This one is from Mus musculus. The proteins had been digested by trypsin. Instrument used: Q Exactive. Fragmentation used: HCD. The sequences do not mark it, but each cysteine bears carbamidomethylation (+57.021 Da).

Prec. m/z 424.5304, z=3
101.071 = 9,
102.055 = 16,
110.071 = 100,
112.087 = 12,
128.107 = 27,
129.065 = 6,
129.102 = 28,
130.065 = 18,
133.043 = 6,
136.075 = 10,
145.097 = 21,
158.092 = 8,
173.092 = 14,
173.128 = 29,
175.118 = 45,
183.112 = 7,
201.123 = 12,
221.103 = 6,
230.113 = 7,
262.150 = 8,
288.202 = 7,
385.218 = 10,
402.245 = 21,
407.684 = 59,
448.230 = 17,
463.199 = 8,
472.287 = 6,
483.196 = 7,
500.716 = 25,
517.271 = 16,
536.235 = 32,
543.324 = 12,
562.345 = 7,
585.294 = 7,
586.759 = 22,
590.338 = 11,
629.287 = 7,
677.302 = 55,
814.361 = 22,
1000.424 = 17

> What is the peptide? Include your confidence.
VTAGQ(+0.98)HCDNLR
Estimated confidence: highly likely
Runners-up: none found

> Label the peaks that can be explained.
immonium H (110.071), y_6++ (407.684), y_5 (677.302), y_1 (175.118), y_9++ (536.235), a_2 (173.128), y_8++ (500.716), y_10++ (586.759), y_6 (814.361), y_3 (402.245), internal TA-CO (145.097), y_8 (1000.424), y_4 (517.271), internal TA (173.092), immonium R-NH3 (112.087), b_2 (201.123), y_3-NH3 (385.218), internal AG-CO (101.071), y_1-NH3 (158.092), y_7-H2O++ (463.199), y_2 (288.202), internal TAG (230.113), b_2-H2O (183.112), internal AG (129.065), immonium C(cam) (133.043)

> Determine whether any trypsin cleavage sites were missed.
No, none.

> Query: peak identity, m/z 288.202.
Assignment for m/z 288.202: y_2, i.e. the last 2 residues (LR), charge 1+.